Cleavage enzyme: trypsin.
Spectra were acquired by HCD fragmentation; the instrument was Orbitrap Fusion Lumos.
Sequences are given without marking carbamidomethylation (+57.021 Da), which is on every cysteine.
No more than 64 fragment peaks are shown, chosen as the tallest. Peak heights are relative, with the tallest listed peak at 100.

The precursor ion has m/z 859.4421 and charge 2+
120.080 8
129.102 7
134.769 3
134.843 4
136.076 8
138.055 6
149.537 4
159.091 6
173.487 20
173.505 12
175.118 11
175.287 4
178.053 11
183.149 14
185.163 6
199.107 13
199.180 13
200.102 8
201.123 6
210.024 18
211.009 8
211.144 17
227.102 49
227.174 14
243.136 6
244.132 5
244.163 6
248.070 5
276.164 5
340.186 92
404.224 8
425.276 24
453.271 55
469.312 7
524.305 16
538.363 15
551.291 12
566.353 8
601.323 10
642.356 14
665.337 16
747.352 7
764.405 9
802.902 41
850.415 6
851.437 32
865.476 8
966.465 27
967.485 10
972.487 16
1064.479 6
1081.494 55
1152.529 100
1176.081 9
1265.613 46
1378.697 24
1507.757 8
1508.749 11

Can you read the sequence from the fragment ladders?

The precursor's neutral mass is 1716.870 Da, given m/z 859.4421 and charge 2+.

y series, read from the C-terminus, starting from water plus a proton (19.018):
y1 175.118: +156.100 = R
y2 276.164: +101.046 = T
y3 404.224: +128.060 = Q
y4 551.291: +147.067 = F
y5 665.337: +114.046 = N
y6 764.405: +99.068 = V
y7 851.437: +87.032 = S
y8 966.465: +115.028 = D
y9 1081.494: +115.029 = D
y10 1152.529: +71.035 = A
y11 1265.613: +113.084 = L/I
y12 1378.697: +113.084 = L/I
Whole peptide (MH+) minus the last y ion: 339.18 = a gap, left open

Take a proton (1.007) as the start and read the b series from the N-terminus:
b2 211.144: +210.137 = a gap that may be L/I + P (this step gives no order)
b3 340.186: +129.042 = E
b4 453.271: +113.085 = L/I
b5 566.353: +113.082 = L/I

Combined: {210.137}ELLADDSVNFQTR. These steps give only the mass of each gap. L = Leu or Ile.

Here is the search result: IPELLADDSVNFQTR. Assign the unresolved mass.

- IP: calculated 210.137, observed 210.137
The peptide's calculated mass is 1716.868 Da.

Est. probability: 99%
Assigned peaks:
120.08	Imm-F
175.12	y1
183.15	a2
199.11	internal-PE-28
199.18	internal-LL-28
211.14	b2
227.10	internal-PE
227.17	internal-LL
243.14	internal-EL
276.16	y2
340.19	b3
404.22	y3
425.28	a4
453.27	b4
524.31	internal-PELLA
538.36	a5
551.29	y4
566.35	b5
665.34	y5
764.41	y6
802.90	y14(2+)
851.44	y7
966.47	y8
1081.49	y9
1152.53	y10
1265.61	y11
1378.70	y12